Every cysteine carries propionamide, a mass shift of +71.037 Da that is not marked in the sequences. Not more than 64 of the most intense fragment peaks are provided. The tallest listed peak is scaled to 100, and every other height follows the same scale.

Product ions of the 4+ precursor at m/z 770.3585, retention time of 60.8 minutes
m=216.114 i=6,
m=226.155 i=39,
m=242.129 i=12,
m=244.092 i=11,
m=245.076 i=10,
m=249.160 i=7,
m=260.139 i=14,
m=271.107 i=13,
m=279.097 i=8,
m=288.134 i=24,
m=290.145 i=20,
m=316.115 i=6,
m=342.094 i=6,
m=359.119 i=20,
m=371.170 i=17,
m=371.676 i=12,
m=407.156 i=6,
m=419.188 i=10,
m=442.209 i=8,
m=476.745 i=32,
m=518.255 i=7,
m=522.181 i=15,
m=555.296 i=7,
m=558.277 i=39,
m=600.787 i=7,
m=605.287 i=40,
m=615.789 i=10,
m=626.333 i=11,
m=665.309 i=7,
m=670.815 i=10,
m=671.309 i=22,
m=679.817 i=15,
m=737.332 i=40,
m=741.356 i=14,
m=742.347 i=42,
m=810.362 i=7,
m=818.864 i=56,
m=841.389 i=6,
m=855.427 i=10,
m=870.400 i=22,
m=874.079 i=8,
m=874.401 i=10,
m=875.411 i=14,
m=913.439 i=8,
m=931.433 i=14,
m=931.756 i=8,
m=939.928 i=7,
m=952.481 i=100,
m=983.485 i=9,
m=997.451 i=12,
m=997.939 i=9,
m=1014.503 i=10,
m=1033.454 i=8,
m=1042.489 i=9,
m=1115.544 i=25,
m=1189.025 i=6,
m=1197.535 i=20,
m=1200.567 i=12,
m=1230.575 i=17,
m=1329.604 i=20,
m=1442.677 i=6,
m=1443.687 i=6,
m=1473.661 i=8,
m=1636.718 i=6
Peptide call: WTTAPKPTMADELYDQDYPIHSVEDR
Estimated confidence: almost certain
Mods: none | Chemical formula: C136H200N34O46S | Calculated monoisotopic mass: 3077.4077 Da | Precursor error: -0.9 ppm | Explained intensity: 81% | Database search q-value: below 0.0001 | Order taken from the database: W1-T2, T3-P5, P7-M9, A10-D11, D25-R26
Assigned peaks:
ion	m/z
y2 +DR	290.145
y3 +E	419.188
y4 +V	518.255
y5 +S	605.287
y6 +H	742.347
y6++	371.676
y7 +I	855.427
y8 +P	952.481
y8++	476.745
y9 +Y	1115.544
y9++	558.277
y10 +D	1230.575
y10++	615.789
y11++ +Q	679.817
y12 +D	1473.661
y12++	737.332
y13 +Y	1636.718
y13++	818.864
y14++ +L	875.411
y15++ +E	939.928
y20++	1197.535
y21+++ +K	841.389
b2 +WT	288.134
b9	1014.503
b11 +AD	1200.567
b11++	600.787
b12 +E	1329.604
b12++	665.309
y11-H2O++	670.815
y11-NH3++	671.309
y20-NH3++	1189.025
b3-H2O	371.170
b4-H2O	442.209
a2	260.139
PK internal	226.155
DQ internal	244.092
DE internal	245.076
YD internal	279.097
ADE internal	316.115
DQD internal	359.119
YDQ internal	407.156
YDQD internal	522.181
PKPTM internal	555.296
PKPTMA internal	626.333

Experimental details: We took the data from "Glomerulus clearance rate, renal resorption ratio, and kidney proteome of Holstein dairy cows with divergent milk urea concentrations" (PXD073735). The sample was taken from Bos taurus. Experimental condition: strain: German Holstein; material: kidney cortex and medulla; medium: total mixed ration, 15% crude protein. Peptides were produced with trypsin as the protease. MS instrument: Q Exactive HF.